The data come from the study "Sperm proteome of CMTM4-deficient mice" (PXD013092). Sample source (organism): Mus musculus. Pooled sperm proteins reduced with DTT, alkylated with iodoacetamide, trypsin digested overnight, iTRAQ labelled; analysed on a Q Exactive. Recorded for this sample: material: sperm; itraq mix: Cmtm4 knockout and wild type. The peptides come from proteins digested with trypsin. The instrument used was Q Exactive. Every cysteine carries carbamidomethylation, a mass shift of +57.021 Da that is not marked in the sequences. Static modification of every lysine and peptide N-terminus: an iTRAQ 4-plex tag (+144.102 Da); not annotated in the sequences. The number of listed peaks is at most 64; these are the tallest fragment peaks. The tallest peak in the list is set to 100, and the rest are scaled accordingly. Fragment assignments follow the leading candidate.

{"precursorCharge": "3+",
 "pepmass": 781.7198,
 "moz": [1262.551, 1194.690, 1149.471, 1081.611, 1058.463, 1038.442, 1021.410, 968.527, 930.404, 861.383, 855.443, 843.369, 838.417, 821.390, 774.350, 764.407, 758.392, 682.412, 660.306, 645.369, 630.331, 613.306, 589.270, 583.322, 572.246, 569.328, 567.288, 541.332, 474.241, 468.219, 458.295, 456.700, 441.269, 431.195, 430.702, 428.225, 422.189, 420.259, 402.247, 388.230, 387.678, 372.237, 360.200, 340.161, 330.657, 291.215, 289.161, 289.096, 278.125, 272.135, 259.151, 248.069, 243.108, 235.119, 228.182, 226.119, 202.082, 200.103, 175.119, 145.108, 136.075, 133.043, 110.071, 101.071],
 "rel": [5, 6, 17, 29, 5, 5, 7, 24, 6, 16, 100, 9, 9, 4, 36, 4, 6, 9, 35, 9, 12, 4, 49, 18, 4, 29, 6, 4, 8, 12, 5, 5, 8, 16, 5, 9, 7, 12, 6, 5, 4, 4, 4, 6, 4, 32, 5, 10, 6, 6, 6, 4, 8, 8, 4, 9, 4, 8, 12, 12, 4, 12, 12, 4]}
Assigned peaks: Imm-Q (101.07) | Imm-C(cam) (133.04) | cleaved tag (145.11) | y(1) (175.12) | internal NS (202.08) | internal PQ (226.12) | internal QN (243.11) | internal SC (248.07) | b(1) (259.15) | y(2)-NH3 (272.14) | internal CQ (289.10) | y(2) (289.16) | internal PQN (340.16) | b(2) (360.20) | y(3) (388.23) | y(7) 2+ (428.23) | internal PQNQ (468.22) | b(3) (474.24) | internal PQNQV (567.29) | b(4)-NH3 (572.25) | b(4) (589.27) | y(5)-NH3 (613.31) | y(5) (630.33) | b(5) (660.31) | y(6) (758.39) | b(6) (774.35) | y(7)-NH3 (838.42) | b(7)-H2O (843.37) | y(7) (855.44) | b(7) (861.38) | y(8) (968.53) | b(8) (1021.41) | y(9) (1081.61) | b(9) (1149.47) | y(10) (1194.69) | b(10) (1262.55)
ID: NTNDANSCQIIIPQNQVNR, near certain
Molecular formula: C92[13C]3H159N32[15N]O34S; Precursor mass error: -6.1 ppm; Share of listed intensity explained: 68%; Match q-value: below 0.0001; Residues whose order the peaks leave open: N15-Q16